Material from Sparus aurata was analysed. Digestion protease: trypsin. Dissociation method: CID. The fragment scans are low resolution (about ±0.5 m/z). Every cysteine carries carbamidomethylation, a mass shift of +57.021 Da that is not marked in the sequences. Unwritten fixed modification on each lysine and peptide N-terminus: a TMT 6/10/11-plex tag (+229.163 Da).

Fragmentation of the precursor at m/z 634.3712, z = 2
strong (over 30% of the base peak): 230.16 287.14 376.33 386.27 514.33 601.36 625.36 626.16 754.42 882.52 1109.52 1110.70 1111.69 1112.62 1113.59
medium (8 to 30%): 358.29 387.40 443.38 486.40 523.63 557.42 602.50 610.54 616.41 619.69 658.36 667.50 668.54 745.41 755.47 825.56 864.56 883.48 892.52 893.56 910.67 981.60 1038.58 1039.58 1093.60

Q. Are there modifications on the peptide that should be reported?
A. None.

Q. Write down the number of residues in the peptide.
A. 9 residues long.

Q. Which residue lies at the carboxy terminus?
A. K, that is, lysine.

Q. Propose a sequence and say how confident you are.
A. {"GVGASGSFK": "confident"}

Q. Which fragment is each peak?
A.
625.36	precursor-H2O++
882.52	y(7)
754.42	y(5)
514.33	b(4)
386.27	b(2)
601.36	b(5)
376.33	y(1)
287.14	b(1)
443.38	b(3)
610.54	y(3)
883.48	y(7) M+1
667.50	y(4)
358.29	a(2) or y(1)-H2O
892.52	b(8)
981.60	y(8)
745.41	b(7)
825.56	y(6)
755.47	y(5) M+1
486.40	a(4)
658.36	b(6)
602.50	b(5) M+1
668.54	y(4) M+1
893.56	b(8) M+1
387.40	b(2) M+1
864.56	y(7)-H2O or a(8)

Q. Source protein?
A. H15 domain-containing protein (LOC115593594, A0A671TSE9), residues 90 to 98.

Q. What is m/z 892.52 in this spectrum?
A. The peak at m/z 892.52 is the ion b(8), which here means the first 8 residues (GVGASGSF), charge 1+.

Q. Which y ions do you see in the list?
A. y1, y3, y4, y5, y6, y7 and y8.